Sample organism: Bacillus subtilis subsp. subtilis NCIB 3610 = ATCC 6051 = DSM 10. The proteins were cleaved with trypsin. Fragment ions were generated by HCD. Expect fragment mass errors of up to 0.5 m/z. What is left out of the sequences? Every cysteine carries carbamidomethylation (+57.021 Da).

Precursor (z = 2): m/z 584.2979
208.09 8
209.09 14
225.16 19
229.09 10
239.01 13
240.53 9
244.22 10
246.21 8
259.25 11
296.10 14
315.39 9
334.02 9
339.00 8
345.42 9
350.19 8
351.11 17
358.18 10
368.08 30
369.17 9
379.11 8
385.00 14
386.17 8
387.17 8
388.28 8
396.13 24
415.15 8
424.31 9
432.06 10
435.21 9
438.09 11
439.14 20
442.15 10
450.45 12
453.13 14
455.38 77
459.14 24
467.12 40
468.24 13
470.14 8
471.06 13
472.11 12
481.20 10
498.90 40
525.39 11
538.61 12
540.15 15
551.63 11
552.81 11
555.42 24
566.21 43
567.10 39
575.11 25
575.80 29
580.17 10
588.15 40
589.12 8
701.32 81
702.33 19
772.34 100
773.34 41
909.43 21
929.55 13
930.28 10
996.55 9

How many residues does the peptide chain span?
A total of 11 residues.

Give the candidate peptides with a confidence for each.
GNSHAIENVAR, very strong, 99%

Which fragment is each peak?
  229.09 y2-NH3
  246.21 y2
  351.11 y6++
  368.08 a4
  379.11 b4-NH3
  396.13 b4
  439.14 a5
  442.15 y4-NH3
  455.38 y8++
  459.14 y4
  467.12 b5
  468.24 b5 isotope
  498.90 y9++
  575.11 parent-H2O++
  580.17 b6
  588.15 y5
  589.12 y5 isotope
  701.32 y6
  702.33 y6 isotope
  772.34 y7
  773.34 y7 isotope
  909.43 y8
  996.55 y9

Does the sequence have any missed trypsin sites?
No missed cleavages.

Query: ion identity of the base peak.
For m/z 772.34, the assignment is y7: the last 7 residues (AIENVAR), charge 1+.